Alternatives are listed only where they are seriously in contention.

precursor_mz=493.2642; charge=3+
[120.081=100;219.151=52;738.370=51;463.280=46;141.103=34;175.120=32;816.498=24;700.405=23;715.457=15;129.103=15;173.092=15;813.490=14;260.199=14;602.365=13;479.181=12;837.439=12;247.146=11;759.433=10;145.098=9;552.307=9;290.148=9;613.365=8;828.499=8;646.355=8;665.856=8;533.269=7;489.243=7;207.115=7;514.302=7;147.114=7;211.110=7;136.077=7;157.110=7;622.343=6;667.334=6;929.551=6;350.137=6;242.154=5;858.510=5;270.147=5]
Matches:
1. FSENAAVLIKDDR (prob. 0.99)
Mods: none; Calculated mass: 1476.7573 Da; Explained intensity: 33%; Backbone bonds with an ion: 9 of 12; Protein's organism: Acididesulfobacillus acetoxydans; Order not shown by the fragments: E3-A5, K10-D11
Labelled peaks:
[120.081=100 <F immonium>;219.151=52 <?>;738.370=51 <?>;463.280=46 <?>;141.103=34 <?>;175.120=32 <y(1)>;816.498=24 <?>;700.405=23 <?>;715.457=15 <?>;129.103=15 <?>;173.092=15 <?>;813.490=14 <?>;260.199=14 <?>;602.365=13 <?>;479.181=12 <?>;837.439=12 <?>;247.146=11 <?>;759.433=10 <y(6)>;145.098=9 <?>;552.307=9 <?>;290.148=9 <y(2)>;613.365=8 <?>;828.499=8 <?>;646.355=8 <y(5)>;665.856=8 <y(12)^2>;533.269=7 <y(4)>;489.243=7 <?>;207.115=7 <a(2)>;514.302=7 <?>;147.114=7 <?>;211.110=7 <?>;136.077=7 <?>;157.110=7 <y(1)-H2O>;622.343=6 <y(11)^2>;667.334=6 <?>;929.551=6 <y(8)>;350.137=6 <?>;242.154=5 <internal-AAV>;858.510=5 <y(7)>;270.147=5 <?>]
Likely interfering peptide: FVADYEIK (2+), giving 147.11 -> y(1); 247.15 -> b(2); 260.20 -> y(2); 552.31 -> y(4); 667.33 -> y(5); 738.37 -> y(6); 837.44 -> y(7)

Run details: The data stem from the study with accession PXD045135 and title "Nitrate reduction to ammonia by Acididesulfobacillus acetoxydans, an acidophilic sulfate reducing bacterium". Organism: Acididesulfobacillus acetoxydans. The sample: strain: DSM 29876; material: cells; medium: anoxic basal medium with glycerol and yeast extract; time: mid-exponential phase; treatment: nitrate as electron acceptor (20 mM nitrate). The proteins underwent trypsin digestion. Which instrument and fragmentation? Orbitrap Exploris 480 and HCD.